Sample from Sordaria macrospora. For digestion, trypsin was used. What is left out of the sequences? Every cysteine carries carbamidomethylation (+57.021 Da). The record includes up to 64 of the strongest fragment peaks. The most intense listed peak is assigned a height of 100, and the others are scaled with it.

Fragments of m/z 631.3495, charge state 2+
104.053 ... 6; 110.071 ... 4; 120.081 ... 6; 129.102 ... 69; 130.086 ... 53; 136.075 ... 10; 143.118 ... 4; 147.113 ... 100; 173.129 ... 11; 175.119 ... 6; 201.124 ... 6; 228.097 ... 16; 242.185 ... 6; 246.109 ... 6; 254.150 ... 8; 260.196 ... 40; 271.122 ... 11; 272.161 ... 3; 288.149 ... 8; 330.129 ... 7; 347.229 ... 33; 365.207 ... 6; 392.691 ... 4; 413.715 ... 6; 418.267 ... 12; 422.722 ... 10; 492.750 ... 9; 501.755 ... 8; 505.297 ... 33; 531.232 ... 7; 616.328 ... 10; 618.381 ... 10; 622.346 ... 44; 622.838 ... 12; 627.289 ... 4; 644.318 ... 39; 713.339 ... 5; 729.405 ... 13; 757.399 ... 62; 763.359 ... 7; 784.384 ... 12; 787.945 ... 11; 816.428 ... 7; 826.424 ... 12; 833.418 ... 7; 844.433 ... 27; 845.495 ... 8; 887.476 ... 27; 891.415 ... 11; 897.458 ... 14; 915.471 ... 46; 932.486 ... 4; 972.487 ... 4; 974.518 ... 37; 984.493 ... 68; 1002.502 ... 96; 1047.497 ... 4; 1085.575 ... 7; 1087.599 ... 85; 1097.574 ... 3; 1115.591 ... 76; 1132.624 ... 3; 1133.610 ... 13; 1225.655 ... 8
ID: MRENLISASLK, probability 99%
PTMs: none
Theoretical neutral mass: 1260.6860 Da
Cleavages seen: 8 of 10
From protein: Dihydroneopterin aldolase/epimerase domain-containing protein (SMACR_04808, A0A8S8ZRG6)
Protein positions: 178-188
Neutral mass: 1260.684 Da
Stretches of unproven order: M1-R2, E3-N4
Peak labels:
104.053 ... 6 <immonium M>; 110.071 ... 4 <unknown>; 120.081 ... 6 <unknown>; 129.102 ... 69 <y1-H2O>; 130.086 ... 53 <y1-NH3>; 136.075 ... 10 <unknown>; 143.118 ... 4 <unknown>; 147.113 ... 100 <y1>; 173.129 ... 11 <int. IS-CO>; 175.119 ... 6 <unknown>; 201.124 ... 6 <int. IS>; 228.097 ... 16 <int. SAS-H2O>; 242.185 ... 6 <y2-H2O>; 246.109 ... 6 <int. SAS>; 254.150 ... 8 <int. ISA-H2O>; 260.196 ... 40 <y2>; 271.122 ... 11 <b2-NH3>; 272.161 ... 3 <int. ISA>; 288.149 ... 8 <b2>; 330.129 ... 7 <unknown>; 347.229 ... 33 <y3>; 365.207 ... 6 <unknown>; 392.691 ... 4 <unknown>; 413.715 ... 6 <b7-H2O++>; 418.267 ... 12 <y4>; 422.722 ... 10 <b7++>; 492.750 ... 9 <b9-H2O++>; 501.755 ... 8 <b9++>; 505.297 ... 33 <y5>; 531.232 ... 7 <b4>; 616.328 ... 10 <unknown>; 618.381 ... 10 <y6>; 622.346 ... 44 <precursor-H2O++>; 622.838 ... 12 <precursor-NH3++>; 627.289 ... 4 <b5-NH3>; 644.318 ... 39 <b5>; 713.339 ... 5 <unknown>; 729.405 ... 13 <a6>; 757.399 ... 62 <b6>; 763.359 ... 7 <unknown>; 784.384 ... 12 <unknown>; 787.945 ... 11 <unknown>; 816.428 ... 7 <unknown>; 826.424 ... 12 <b7-H2O>; 833.418 ... 7 <unknown>; 844.433 ... 27 <b7>; 845.495 ... 8 <unknown>; 887.476 ... 27 <a8>; 891.415 ... 11 <unknown>; 897.458 ... 14 <b8-H2O>; 915.471 ... 46 <b8>; 932.486 ... 4 <unknown>; 972.487 ... 4 <unknown>; 974.518 ... 37 <unknown>; 984.493 ... 68 <b9-H2O>; 1002.502 ... 96 <b9>; 1047.497 ... 4 <unknown>; 1085.575 ... 7 <unknown>; 1087.599 ... 85 <a10>; 1097.574 ... 3 <b10-H2O>; 1115.591 ... 76 <b10>; 1132.624 ... 3 <unknown>; 1133.610 ... 13 <unknown>; 1225.655 ... 8 <unknown>